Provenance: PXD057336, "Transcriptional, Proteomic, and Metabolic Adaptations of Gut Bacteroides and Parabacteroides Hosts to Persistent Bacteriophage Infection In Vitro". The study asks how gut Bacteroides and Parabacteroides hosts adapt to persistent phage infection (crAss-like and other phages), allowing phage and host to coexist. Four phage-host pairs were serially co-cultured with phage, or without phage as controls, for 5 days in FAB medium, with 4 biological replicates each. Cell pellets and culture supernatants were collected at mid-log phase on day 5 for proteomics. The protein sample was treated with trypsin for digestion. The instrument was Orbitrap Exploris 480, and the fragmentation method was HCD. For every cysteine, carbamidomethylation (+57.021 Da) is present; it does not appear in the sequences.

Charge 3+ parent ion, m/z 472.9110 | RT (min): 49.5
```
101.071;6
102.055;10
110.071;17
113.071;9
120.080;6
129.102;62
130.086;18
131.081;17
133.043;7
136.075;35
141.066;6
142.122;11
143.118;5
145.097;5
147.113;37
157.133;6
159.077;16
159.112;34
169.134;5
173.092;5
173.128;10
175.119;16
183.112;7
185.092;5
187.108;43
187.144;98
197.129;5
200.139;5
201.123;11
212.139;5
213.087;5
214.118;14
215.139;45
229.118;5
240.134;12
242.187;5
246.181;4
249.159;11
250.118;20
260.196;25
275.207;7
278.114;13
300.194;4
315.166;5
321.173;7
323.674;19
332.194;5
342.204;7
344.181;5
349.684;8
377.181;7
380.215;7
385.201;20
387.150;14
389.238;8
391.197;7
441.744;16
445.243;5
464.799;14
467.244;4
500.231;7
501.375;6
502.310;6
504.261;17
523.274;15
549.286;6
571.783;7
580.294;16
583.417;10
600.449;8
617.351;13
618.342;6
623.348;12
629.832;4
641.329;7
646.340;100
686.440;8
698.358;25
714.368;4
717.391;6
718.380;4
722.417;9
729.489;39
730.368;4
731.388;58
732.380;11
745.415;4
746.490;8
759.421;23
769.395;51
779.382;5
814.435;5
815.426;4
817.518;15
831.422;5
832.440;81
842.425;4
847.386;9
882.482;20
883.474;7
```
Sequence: GTVNYIAGHTLDR
Confidence: 99%
Modifications: none; Formula: C61H97N19O20; Calculated monoisotopic mass: 1415.7157 Da; Cleavages seen: 8 of 12; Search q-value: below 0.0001; Precursor neutral mass: 1415.711 Da
Peak identities: 769.395 -> y7+ | 136.075 -> Imm-Y | 698.358 -> y6+ | 385.201 -> y7++ | 882.482 -> y8+ | 110.071 -> Imm-H | 131.081 -> a2+ | 441.744 -> y8++ | 159.077 -> b2+ | 175.119 -> y1+ | 580.294 -> y10++ | 523.274 -> y9++ | 240.134 -> b3-H2O+ | 349.684 -> y6++ | 571.783 -> y10-NH3++ | 321.173 -> y5++ | 391.197 -> internal NYI | 641.329 -> y5+ | 377.181 -> internal VNY | 141.066 -> b2-H2O+ | 315.166 -> internal TVN | 467.244 -> p-NH3+++ | 629.832 -> y11++
Probable second peptide in the scan: SVIPSSDIK, charge 2, m/z 473.27; its peaks: 147.113 -> y1+ | 187.108 -> b2+ | 260.196 -> y2+ | 300.194 -> b3+ | 549.286 -> y5+ | 646.340 -> y6+ | 759.421 -> y7+